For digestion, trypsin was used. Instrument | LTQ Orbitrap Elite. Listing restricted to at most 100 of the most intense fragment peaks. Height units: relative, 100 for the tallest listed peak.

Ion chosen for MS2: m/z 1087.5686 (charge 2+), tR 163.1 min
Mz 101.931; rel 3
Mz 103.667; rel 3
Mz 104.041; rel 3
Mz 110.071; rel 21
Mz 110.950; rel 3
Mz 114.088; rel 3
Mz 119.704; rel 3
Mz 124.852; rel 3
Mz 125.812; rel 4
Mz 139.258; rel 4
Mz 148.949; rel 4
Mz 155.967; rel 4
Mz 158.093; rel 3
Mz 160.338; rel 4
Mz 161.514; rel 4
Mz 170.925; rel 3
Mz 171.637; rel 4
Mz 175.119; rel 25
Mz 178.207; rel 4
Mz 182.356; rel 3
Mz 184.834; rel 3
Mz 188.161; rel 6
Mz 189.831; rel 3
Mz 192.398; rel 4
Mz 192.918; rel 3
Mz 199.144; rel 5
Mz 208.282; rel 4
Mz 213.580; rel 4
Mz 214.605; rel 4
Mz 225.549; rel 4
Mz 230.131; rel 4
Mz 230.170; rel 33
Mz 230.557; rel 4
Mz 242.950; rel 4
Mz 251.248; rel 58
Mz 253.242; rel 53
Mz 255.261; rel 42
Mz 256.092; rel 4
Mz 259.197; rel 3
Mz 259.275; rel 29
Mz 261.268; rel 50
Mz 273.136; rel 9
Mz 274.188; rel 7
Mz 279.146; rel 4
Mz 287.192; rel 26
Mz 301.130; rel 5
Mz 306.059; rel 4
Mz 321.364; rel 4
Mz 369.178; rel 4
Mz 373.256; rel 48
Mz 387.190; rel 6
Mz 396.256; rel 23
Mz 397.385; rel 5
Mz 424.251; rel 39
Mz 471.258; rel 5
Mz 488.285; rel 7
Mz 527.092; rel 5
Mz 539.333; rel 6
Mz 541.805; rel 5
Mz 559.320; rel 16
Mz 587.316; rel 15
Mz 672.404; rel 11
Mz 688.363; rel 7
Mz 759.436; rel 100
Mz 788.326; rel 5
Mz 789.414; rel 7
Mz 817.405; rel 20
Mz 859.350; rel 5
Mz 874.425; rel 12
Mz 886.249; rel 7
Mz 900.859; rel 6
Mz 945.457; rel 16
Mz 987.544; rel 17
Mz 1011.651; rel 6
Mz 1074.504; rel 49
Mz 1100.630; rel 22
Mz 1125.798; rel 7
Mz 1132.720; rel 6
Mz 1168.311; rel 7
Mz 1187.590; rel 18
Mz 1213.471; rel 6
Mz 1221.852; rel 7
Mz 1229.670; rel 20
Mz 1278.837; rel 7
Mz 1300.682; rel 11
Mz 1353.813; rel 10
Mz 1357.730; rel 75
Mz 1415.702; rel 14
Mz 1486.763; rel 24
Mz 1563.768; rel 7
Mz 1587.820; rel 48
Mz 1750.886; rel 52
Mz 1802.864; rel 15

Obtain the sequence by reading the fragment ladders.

Charge 2+ and m/z 1087.5686 put the neutral mass of the precursor at 2173.123 Da.

Beginning at water plus a proton (19.018), read the y ions from the C-terminus:
y1 175.119: +156.101 = R
y2 274.188: +99.069 = V
y3 373.256: +99.068 = V
y4 488.285: +115.029 = D
y6 672.404: +184.119 = a gap, perhaps A + L/I
y7 759.436: +87.032 = S
y9 987.544: +228.108 = a gap, perhaps D + L/I, or E + V, or M + P
y10 1100.630: +113.086 = L/I
y11 1229.670: +129.040 = E
y? 1357.730: +128.060 = a gap, perhaps Q, or A + G
y? 1486.763: +129.033 = E
y? 1587.820: +101.057 = T
y? 1750.886: +163.066 = Y
Spacing between the final y ion and MH+: 423.24 = a gap, perhaps G + H, after taking off the terminal +229.16

Here is the b series, read from the N-terminus and starting from a proton (1.007):
b1 287.192: +286.185 = G with the terminal +229.16
b2 424.251: +137.059 = H
b3 587.316: +163.065 = Y
b4 688.363: +101.047 = T
b5 817.405: +129.042 = E
b6 874.425: +57.020 = G
b7 945.457: +71.032 = A
b8 1074.504: +129.047 = E
b9 1187.590: +113.086 = L/I
b10 1300.682: +113.092 = L/I
b11 1415.702: +115.020 = D

The steps fix (tmt)-GHYTEGAELLDS<184.119>DVVR, where a mass stands for residues that they leave open. Each L may be isoleucine.

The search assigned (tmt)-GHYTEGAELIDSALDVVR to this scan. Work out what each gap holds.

The gap of 184.119 is AL, calculated 184.121.
Peptide mass: 2173.122 Da (calculated).

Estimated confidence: 98%
What each peak is: y7 = 759.436 | y13 = 1357.730 | y16 = 1750.886 | b8 = 1074.504 | y3 = 373.256 | y15 = 1587.820 | b2 = 424.251 | tag ion = 230.170 | b1 = 287.192 | y1 = 175.119 | y14 = 1486.763 | a2 = 396.256 | y10 = 1100.630 | Imm-H = 110.071 | y11 = 1229.670 | b5 = 817.405 | b9 = 1187.590 | y9 = 987.544 | a3 = 559.320 | b7 = 945.457 | b3 = 587.316 | b11 = 1415.702 | b6 = 874.425 | y6 = 672.404 | b10 = 1300.682 | internal HY-CO = 273.136 | a5 = 789.414 | b4 = 688.363 | y4 = 488.285 | y2 = 274.188 | internal IDSA = 387.190 | y4-NH3 = 471.258 | internal HY = 301.130 | internal VV = 199.144 | y1-NH3 = 158.093 | a1 = 259.197